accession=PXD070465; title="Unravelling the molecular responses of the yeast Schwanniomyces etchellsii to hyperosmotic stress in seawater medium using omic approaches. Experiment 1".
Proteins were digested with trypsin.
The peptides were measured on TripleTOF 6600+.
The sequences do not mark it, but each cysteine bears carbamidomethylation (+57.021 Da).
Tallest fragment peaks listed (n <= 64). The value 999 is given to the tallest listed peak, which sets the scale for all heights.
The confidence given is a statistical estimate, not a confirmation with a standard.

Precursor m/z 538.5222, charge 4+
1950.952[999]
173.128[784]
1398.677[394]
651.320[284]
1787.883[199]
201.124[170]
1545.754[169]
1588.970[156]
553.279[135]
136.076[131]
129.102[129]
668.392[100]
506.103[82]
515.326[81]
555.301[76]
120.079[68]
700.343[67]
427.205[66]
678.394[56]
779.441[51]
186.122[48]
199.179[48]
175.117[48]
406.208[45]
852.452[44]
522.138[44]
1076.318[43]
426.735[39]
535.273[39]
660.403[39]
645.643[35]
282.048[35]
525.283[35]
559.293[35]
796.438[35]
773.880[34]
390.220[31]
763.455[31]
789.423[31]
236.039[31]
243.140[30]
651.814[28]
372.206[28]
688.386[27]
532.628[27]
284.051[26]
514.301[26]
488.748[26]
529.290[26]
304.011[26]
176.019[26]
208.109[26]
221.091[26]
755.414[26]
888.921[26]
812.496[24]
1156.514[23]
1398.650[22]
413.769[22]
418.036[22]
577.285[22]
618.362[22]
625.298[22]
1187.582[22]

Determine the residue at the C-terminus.
It is arginine (R).

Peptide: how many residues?
The peptide has 18 residues.

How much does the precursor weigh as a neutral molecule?
The neutral mass is 2150.060 Da, from (m/z − 1.00728) × 4.

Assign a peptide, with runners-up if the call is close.
SIYGGKFPDENFQLKHDR
Estimated confidence: 99%

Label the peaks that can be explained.
175.117: y1 +R; 427.205: y3 +HD; 555.301: y4 +K; 668.392: y5 +L; 796.438: y6 +Q; 529.290: y8 2+ +NF; 651.320: y10 2+ +DE; 1398.677: y11 +P; 1545.754: y12 +F; 1787.883: y15 +GGK; 1950.952: y16 +Y; 201.124: b2 +SI; 173.128: a2; 186.122: int GK; 221.091: int YG; 406.208: int YGGK; 120.079: immonium F; 136.076: immonium Y

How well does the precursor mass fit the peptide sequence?
The calculated m/z equals 538.5209; accordingly, the error equals +2.4 ppm.

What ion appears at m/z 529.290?
The ion at m/z 529.290 is y8 2+, corresponding to the last 8 residues (NFQLKHDR), charge 2+.

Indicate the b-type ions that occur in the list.
b2.

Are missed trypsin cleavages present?
Missed cleavages: 2; C-terminal to K6 and K15.